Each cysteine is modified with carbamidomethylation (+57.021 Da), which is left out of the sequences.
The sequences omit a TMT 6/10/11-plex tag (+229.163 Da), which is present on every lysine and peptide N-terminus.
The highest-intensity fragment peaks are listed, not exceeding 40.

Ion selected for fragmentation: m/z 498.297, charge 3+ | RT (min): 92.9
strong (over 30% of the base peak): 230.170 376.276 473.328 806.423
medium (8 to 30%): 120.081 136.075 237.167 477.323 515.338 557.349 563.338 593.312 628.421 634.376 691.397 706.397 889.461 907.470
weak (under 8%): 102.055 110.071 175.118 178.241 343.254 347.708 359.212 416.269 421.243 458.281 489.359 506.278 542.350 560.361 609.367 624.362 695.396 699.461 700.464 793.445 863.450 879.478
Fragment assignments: y1 = 376.28; y2 = 473.33; y2++ = 237.17; b2 = 416.27; b3 = 563.34; b4 = 634.38; b5 = 691.40; b6 = 806.42; b7 = 907.47; b7-H2O = 889.46; a7 = 879.48; imm(F) = 120.08; whole tag = 230.17
Rank 1: VSFAGDTIPK
Chance of being right: 0.99
Modified residues: only the fixed ones | Share of listed intensity explained: 62% | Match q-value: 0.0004 | Protein: Calponin-homology (CH) domain-containing protein (FLNB, A0ABI7YC43) | Precursor neutral mass: 1491.869 Da | Residues the ladder does not order: V1-S2

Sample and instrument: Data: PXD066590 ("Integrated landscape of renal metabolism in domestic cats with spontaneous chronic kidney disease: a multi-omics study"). Sample: Felis catus. Conditions of this sample: material: kidney medulla. The proteins had been digested by trypsin. These spectra were measured on Orbitrap Fusion Lumos.